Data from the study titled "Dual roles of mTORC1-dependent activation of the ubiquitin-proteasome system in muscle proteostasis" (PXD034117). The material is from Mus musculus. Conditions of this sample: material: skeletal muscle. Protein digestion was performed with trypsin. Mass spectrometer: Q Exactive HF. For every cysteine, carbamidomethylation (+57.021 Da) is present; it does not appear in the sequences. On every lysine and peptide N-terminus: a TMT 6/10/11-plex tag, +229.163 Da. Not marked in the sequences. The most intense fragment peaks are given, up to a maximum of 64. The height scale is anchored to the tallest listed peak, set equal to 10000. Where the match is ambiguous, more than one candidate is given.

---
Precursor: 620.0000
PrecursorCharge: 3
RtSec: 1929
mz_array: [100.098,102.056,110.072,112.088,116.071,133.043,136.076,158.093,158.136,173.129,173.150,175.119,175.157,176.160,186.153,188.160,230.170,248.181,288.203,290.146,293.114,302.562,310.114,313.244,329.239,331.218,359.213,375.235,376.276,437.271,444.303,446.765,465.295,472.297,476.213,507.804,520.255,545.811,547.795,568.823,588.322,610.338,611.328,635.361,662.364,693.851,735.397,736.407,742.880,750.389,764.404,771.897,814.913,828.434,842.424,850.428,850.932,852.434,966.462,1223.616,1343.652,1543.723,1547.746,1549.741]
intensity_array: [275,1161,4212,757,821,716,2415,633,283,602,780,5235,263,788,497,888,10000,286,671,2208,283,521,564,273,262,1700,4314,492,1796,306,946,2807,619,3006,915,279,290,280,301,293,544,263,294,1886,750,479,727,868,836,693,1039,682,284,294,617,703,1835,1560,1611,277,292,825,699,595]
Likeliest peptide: EIYESDKCSIR
Confidence: high
Other candidates: none found
Error: +4.0 ppm; Matched intensity: 59%; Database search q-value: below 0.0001; Protein match: Titin (Ttn, A2ASS6); Position in protein: 4383-4393; Taxon: Mus musculus; Precursor neutral mass: 1856.978 Da
Fragment matches:
y1+ 175.119
y2+ 288.203
y3+ 375.235
y5++ 446.765
y7++ 547.795
y8+ 1223.616
y9++ 693.851
y10++ 750.389
b1+ 359.213
b2+ 472.297
b3+ 635.361
b4+ 764.404
b6+ 966.462
b7++ 662.364
y1-NH3+ 158.093
a1+ 331.218
a2+ 444.303
a4+ 736.407
int. YE 293.114
imm(E) 102.056
imm(R-NH3) 112.088
imm(C(cam)) 133.043
imm(Y) 136.076
intact tag 230.170